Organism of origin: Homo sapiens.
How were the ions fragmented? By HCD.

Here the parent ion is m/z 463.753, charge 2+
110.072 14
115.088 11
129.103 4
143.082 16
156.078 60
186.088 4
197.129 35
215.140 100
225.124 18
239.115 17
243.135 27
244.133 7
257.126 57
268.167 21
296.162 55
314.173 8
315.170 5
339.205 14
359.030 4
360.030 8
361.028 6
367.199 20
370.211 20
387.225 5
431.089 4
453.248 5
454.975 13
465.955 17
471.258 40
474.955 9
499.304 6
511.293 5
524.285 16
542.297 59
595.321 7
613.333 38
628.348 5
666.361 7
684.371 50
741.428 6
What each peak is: 215.14 a2 | 156.08 y1 | 542.30 y5 | 257.13 y2 | 296.16 b3-18 | 684.37 y7 | 471.26 y4 | 613.33 y6 | 243.14 b2 | 367.20 b4-18 | 370.21 y3 | 225.12 b2-18 | 239.12 y2-18 | 524.29 y5-18 | 143.08 int AA | 110.07 immonium H | 115.09 int AA-28 | 314.17 b3 | 595.32 y6-18 | 666.36 y7-18 | 244.13 int AAT | 387.23 int ATLT | 453.25 y4-18 | 315.17 int AAAT
Shortlist: {"ELAAATLTH": "high, 99%"}
Elemental formula: C40H67N11O14; Monoisotopic mass: 925.4869 Da; Explained intensity: 80%; Cleavages seen: 7 of 8; Source protein: ADP-ribosylation factor-like protein 4D (ARL4D, P49703); Organism: Homo sapiens; Measured neutral mass: 925.491 Da; Residues whose order the peaks leave open: E1-L2